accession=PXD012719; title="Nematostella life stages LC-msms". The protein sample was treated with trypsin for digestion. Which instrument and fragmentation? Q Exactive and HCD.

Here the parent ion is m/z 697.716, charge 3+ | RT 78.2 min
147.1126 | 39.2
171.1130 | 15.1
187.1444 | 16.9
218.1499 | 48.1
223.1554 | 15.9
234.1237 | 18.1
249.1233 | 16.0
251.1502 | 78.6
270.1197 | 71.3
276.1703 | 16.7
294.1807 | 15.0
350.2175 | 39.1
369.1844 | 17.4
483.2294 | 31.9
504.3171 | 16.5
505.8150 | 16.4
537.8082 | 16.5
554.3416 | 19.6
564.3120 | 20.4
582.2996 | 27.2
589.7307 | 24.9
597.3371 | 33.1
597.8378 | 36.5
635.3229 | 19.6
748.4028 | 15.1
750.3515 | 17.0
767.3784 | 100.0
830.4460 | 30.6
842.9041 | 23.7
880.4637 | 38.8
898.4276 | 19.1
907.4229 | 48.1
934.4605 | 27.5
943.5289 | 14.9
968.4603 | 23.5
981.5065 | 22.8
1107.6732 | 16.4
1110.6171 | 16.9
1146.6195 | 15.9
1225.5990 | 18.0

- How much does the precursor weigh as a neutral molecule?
  That works out to 2090.126 Da: (m/z − 1.00728) × 3.

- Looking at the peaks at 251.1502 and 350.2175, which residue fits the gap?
  That is a gap of 99.0673, so it matches valine (V) (residue mass 99.0684).

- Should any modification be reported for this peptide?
  Nope.

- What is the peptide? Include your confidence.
  LHVKPSISTFTLGQVNVHN - 99%

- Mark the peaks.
  internal LG 171.1130
a2 223.1554
internal TF 249.1233
b2 251.1502
y2 270.1197
b3 350.2175
y3 369.1844
y4 483.2294
y5 582.2996
b11-H2O^2 597.3371
b11-NH3^2 597.8378
y7-NH3 750.3515
y7 767.3784
y8 880.4637
y9 981.5065
b10 1110.6171

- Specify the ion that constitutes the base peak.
  That peak, m/z 767.3784, is y7: the last 7 residues (GQVNVHN), charge 1+.

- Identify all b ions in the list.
  b2, b3 and b10.

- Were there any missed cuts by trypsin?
  No missed sites.

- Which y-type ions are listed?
  y2, y3, y4, y5, y7, y8 and y9.